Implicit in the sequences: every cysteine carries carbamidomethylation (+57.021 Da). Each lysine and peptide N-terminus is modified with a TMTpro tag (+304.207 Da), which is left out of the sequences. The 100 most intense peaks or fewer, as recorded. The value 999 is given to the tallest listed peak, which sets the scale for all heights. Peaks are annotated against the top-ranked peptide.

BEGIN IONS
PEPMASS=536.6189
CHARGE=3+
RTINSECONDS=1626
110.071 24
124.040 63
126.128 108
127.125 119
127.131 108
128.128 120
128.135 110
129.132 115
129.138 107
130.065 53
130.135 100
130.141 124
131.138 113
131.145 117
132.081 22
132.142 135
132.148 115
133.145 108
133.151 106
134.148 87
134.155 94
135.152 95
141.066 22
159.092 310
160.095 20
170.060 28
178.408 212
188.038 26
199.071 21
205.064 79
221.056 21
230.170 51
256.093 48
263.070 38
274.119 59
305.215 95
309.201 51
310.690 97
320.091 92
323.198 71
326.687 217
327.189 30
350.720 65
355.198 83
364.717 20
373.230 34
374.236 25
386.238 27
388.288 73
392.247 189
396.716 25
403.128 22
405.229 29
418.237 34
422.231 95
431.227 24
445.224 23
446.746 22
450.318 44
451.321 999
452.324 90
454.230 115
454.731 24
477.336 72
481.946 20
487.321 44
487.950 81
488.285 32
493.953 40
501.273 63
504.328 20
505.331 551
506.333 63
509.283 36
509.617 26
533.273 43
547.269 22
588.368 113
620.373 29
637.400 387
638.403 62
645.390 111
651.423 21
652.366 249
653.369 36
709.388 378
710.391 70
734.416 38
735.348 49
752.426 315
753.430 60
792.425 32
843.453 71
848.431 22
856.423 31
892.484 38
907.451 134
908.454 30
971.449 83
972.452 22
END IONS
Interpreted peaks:
y1	451.321
y2	637.400
y3	752.426
b1	392.247
b2	505.331
b3	652.366
b4	709.388
b5	856.423
b6	971.449
y2-NH3	620.373
y2-NH3++	310.690
y3-H2O	734.416
y5-CH4SO	892.484
b2-H2O	487.321
b3-CH4SO	588.368
b4-CH4SO	645.390
b5-CH4SO	792.425
b6-CH4SO	907.451
a2	477.336
internal M[Oxidation]G	205.064
internal M[Oxidation]D	263.070
internal GM[Oxidation]D	320.091
imm. W	159.092
cleaved tag	305.215
tag reporter	126.128
tag reporter	127.125
tag reporter	127.131
tag reporter	128.128
tag reporter	128.135
tag reporter	129.132
tag reporter	129.138
tag reporter	130.135
tag reporter	130.141
tag reporter	131.138
tag reporter	131.145
tag reporter	132.142
tag reporter	132.148
tag reporter	133.145
tag reporter	133.151
tag reporter	134.148
tag reporter	134.155
tag reporter	135.152
imm. W isotope	160.095
y1 isotope	452.324
b2 isotope	506.333
y2 isotope	638.403
b3 isotope	653.369
b4 isotope	710.391
y3 isotope	753.430
b6-CH4SO isotope	908.454
b6 isotope	972.452
Peptide: SLM[Oxidation]GM[Oxidation]DWK
Match probability: 99%
Modified residues: oxidation on M3 and oxidation on M5 | Monoisotopic mass: 1606.8344 Da | Precursor mass error: +0.3 ppm | Share of listed intensity explained: 75% | Bond coverage: 7 of 7 | Protein: Probable serine carboxypeptidase CPVL (CPVL, Q9H3G5) | Location: 399-406

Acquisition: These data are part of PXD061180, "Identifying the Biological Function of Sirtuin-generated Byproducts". The sample was obtained from Homo sapiens. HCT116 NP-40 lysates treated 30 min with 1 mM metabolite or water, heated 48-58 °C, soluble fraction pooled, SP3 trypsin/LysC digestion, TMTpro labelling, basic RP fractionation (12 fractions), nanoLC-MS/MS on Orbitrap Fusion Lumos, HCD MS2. The sample: strain: HCT116; material: cell lysate; extract: soluble fraction after 48-58 °C heat gradient; multiplexed treatments: water control, O-acetyl-ADP-ribose, ADP-ribose, nicotinamide, NAD, AMP (1 mM each). Proteins were subjected to digestion with trypsin. Mass spectrometer Orbitrap Fusion Lumos, fragmentation HCD.